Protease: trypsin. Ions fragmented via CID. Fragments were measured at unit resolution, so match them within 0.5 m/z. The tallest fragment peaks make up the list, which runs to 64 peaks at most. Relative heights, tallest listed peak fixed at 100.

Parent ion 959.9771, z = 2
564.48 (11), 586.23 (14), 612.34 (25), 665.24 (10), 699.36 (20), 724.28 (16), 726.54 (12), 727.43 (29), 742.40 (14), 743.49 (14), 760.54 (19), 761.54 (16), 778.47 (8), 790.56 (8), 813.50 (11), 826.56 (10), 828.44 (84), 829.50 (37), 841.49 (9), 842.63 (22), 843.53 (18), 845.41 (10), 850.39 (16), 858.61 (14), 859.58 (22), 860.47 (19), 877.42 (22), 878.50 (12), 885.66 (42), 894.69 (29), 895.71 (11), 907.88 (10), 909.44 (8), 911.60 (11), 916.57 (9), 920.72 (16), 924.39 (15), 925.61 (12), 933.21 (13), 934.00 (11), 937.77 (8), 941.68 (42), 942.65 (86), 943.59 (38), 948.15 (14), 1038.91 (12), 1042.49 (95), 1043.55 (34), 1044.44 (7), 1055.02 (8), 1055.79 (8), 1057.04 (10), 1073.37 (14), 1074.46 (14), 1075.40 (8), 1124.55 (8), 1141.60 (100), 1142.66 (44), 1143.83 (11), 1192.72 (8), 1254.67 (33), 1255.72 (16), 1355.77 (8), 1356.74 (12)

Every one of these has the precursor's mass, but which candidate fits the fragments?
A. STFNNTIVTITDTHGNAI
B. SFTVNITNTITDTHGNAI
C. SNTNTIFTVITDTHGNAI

The answer is A. Matching the b and y ions to the spectrum gives 16 for A, 12 for B and 11 for C.

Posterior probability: 99%
Annotation: {"y6": 612.34, "y7": 727.43, "y8": 828.44, "y9": 941.68, "y10": 1042.49, "y11": 1141.60, "y12": 1254.67, "y13": 1355.77, "y17 2+": 916.57, "b6": 665.24, "b7": 778.47, "b8": 877.42, "b11": 1192.72, "y11-NH3": 1124.55, "y8 iso1": 829.50, "b8 iso1": 878.50, "y10 iso1": 1043.55, "y11 iso1": 1142.66, "y12 iso1": 1255.72}